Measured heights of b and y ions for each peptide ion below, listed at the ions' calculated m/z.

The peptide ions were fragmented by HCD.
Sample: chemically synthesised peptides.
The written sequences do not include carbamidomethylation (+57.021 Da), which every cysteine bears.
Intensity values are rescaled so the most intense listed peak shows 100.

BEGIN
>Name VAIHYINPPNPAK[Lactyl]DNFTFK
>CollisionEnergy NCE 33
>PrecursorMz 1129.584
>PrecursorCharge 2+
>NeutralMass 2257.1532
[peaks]
	294.181=10 "y2"
	395.229=12 "y3"
	421.256=55 "b4"
	584.319=77 "b5"
	656.340=13 "y5"
	697.403=25 "b6"
	771.367=12 "y6"
	811.446=36 "b7"
	1139.573=40 "y9"
	1350.669=22 "y11"
	1447.722=100 "y12"
	1561.765=9 "y13"
	1674.849=10 "y14"
END

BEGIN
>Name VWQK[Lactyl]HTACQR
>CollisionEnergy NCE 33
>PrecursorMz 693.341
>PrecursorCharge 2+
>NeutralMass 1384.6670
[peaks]
	175.119=25 "y1"
	286.155=100 "b2"
	303.178=29 "y2"
	414.214=51 "b3"
END

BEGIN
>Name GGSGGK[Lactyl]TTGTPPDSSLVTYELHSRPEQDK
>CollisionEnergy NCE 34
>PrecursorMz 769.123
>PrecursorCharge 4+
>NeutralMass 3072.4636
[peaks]
	147.113=12 "y1"
	202.082=4 "b3"
	262.140=5 "y2"
	390.198=6 "y3"
	498.746=9 "y8^2"
	516.241=12 "b6"
	555.289=11 "y9^2"
	616.294=16 "y5"
	617.289=6 "b7"
	619.810=5 "y10^2"
	701.011=13 "y18^3"
	701.341=21 "y11^2"
	718.337=4 "b8"
	733.362=100 "y19^3"
	751.865=36 "y12^2"
	772.395=9 "y6"
	775.358=6 "b9"
	801.400=37 "y13^2"
	857.942=5 "y14^2"
	859.427=20 "y7"
	876.406=16 "b10"
	901.458=5 "y15^2"
	944.974=18 "y16^2"
	996.486=23 "y8"
	1002.487=21 "y17^2"
	1051.013=58 "y18^2"
	1099.540=36 "y19^2"
	1109.570=10 "y9"
	1359.602=4 "b15"
	1401.676=7 "y11"
	1502.723=15 "y12"
	1601.792=4 "y13"
END

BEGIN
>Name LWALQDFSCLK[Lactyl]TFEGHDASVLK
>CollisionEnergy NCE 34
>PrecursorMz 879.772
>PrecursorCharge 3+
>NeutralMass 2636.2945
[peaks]
	147.113=59 "y1"
	260.197=49 "y2"
	300.171=100 "b2"
	371.208=59 "b3"
	874.446=37 "b7"
	1102.553=34 "y10"
	1203.600=69 "y11"
	1403.717=41 "y12"
END